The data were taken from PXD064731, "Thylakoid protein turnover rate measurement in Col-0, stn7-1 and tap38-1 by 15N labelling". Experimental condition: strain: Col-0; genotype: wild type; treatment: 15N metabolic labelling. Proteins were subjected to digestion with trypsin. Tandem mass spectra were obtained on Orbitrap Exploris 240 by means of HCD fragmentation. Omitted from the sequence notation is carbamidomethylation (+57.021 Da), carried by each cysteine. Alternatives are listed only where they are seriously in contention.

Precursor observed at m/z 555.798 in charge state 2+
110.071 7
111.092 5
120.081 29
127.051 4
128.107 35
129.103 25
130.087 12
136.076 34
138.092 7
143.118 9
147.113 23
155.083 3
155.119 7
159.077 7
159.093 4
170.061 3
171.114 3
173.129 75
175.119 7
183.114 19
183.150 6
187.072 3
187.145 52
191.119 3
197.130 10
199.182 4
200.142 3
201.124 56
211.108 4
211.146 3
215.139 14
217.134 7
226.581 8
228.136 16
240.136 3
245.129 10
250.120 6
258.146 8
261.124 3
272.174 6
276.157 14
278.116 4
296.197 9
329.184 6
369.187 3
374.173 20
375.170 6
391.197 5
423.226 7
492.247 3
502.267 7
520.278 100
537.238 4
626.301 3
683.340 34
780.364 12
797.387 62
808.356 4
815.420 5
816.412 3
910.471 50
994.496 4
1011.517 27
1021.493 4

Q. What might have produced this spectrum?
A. VTINYPFEK
Match probability: 99%

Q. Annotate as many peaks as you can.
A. y1 at 147.113 | y2 at 276.157 | y3 at 423.226 | y4 at 520.278 | y5 at 683.340 | y6 at 797.387 | y7 at 910.471 | y8 at 1011.517 | b2 at 201.124 | y1-H2O at 129.103 | y1-NH3 at 130.087 | y2-H2O at 258.146 | y4-H2O at 502.267 | y6-NH3 at 780.364 | y8-NH3 at 994.496 | b2-H2O at 183.114 | b3-H2O at 296.197 | a2 at 173.129 | internal TI-CO at 187.145 | internal TI-H2O at 197.130 | internal IN-CO at 200.142 | internal TI at 215.139 | internal PF-CO at 217.134 | internal IN at 228.136 | internal PF at 245.129 | internal NY-CO at 250.120 | internal YP at 261.124 | internal NY at 278.116 | internal TIN at 329.184 | internal PFE at 374.173 | internal NYP at 375.170 | internal INY at 391.197 | internal TINY at 492.247 | internal YPFE at 537.238 | immonium F at 120.081 | immonium Y at 136.076

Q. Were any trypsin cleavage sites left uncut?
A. Count: 0.

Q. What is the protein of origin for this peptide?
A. NADH dehydrogenase [ubiquinone] iron-sulfur protein 8-A, mitochondrial (At1g79010, Q42599), residues 92 to 100; the same sequence is also encoded elsewhere (other genes: 4).

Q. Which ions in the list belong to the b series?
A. b2.

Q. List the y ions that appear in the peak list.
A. y1, y2, y3, y4, y5, y6, y7 and y8.